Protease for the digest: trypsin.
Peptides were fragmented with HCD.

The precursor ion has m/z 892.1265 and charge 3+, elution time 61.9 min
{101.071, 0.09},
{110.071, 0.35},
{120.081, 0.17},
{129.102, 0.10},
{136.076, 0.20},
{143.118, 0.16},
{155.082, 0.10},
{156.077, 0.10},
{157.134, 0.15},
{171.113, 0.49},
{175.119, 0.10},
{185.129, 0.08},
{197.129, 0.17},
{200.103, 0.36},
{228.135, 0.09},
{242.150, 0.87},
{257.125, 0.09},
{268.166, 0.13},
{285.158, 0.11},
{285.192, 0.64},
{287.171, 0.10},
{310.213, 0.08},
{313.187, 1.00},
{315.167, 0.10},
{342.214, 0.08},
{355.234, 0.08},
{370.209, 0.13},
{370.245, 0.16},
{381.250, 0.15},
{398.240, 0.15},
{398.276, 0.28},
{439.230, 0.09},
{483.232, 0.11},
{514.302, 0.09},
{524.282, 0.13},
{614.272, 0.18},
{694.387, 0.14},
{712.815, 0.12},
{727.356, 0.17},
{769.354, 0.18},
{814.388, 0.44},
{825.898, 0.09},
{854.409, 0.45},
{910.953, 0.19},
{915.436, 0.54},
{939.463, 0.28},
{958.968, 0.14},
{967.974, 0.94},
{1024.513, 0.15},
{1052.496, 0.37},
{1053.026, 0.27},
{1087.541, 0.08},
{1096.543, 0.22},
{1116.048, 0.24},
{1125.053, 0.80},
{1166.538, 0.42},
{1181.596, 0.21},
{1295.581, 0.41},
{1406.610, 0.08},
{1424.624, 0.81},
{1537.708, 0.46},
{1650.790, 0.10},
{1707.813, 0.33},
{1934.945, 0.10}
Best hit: IGAAIGSGIGGLGLIEENHTSLMN[Ammonia-loss]GGPR
Probability correct: 70%
Close rivals: n/a
Fragment annotation: 110.071 = immonium H; 143.118 = a2; 155.082 = int GP; 157.134 = int AI-CO; 171.113 = b2; 175.119 = y1; 185.129 = int AI; 200.103 = int GAA; 228.135 = int GIG; 242.150 = b3; 285.158 = int GIGG; 285.192 = a4; 313.187 = b4; 315.167 = int IGSG; 439.230 = int HTSL; 483.232 = y5; 614.272 = y6; 712.815 = y13^2; 727.356 = y7; 769.354 = y14^2; 814.388 = y8; 825.898 = y15^2; 854.409 = y16^2; 910.953 = y17^2; 915.436 = y9; 939.463 = y18^2; 958.968 = y19-H2O^2; 967.974 = y19^2; 1024.513 = y20^2; 1052.496 = y10; 1053.026 = y21^2; 1087.541 = y22-H2O^2; 1096.543 = y22^2; 1116.048 = y23-H2O^2; 1125.053 = y23^2; 1166.538 = y11; 1181.596 = y24^2; 1295.581 = y12; 1406.610 = y13-H2O; 1424.624 = y13; 1537.708 = y14; 1650.790 = y15; 1707.813 = y16; 1934.945 = y19